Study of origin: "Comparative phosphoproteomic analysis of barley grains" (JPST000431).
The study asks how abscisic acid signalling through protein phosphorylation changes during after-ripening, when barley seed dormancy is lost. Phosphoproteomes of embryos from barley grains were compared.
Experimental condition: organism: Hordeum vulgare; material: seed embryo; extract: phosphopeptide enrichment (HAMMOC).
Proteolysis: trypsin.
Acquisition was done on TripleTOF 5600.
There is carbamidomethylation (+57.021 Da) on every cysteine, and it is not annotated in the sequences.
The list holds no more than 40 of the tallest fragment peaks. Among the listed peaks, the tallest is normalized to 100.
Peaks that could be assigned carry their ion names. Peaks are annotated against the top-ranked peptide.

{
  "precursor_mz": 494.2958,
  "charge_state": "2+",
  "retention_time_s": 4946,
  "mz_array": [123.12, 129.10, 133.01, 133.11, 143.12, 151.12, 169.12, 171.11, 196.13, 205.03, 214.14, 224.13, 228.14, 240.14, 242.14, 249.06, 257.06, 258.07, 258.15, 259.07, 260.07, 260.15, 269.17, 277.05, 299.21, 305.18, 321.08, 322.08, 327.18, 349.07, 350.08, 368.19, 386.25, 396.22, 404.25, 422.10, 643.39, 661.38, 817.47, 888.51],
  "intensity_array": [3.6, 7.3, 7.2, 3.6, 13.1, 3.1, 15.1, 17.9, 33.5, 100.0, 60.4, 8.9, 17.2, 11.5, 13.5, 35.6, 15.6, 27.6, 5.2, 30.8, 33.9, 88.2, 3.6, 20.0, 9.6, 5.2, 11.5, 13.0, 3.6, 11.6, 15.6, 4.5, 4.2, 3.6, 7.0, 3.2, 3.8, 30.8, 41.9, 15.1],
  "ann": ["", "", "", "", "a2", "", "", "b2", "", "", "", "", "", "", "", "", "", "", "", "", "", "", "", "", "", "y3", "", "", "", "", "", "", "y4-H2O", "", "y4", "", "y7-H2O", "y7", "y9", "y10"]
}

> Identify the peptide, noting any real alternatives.
VAGVGTVVASK
Probability: 99%
Competing matches: nothing close